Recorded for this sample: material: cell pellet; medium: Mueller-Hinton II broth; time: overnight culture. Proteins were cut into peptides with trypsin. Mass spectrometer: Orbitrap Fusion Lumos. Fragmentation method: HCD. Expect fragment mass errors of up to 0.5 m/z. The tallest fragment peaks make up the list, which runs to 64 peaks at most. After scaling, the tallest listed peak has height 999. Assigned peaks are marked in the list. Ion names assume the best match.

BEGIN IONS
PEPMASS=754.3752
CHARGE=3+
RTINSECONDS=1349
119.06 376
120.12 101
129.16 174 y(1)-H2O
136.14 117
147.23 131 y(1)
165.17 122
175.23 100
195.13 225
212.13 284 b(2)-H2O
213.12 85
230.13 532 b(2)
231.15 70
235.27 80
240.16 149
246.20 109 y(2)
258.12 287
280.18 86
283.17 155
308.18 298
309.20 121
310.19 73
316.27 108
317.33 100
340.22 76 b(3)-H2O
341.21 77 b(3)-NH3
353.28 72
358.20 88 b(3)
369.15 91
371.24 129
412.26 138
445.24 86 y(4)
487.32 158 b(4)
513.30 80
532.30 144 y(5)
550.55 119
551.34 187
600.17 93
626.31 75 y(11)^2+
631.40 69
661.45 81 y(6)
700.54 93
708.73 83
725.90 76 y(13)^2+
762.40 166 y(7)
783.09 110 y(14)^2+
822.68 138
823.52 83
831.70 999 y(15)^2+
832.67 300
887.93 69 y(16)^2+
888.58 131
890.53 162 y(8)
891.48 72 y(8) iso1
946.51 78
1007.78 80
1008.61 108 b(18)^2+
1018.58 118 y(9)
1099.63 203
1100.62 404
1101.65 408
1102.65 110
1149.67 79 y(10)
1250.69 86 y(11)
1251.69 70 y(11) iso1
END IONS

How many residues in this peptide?
The peptide has 20 residues.

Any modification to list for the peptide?
No, nothing to report.

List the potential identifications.
TQQEIPNAETMKQTESQAVK - secure, 99%

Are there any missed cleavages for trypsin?
Yes: after K12 (1 in all).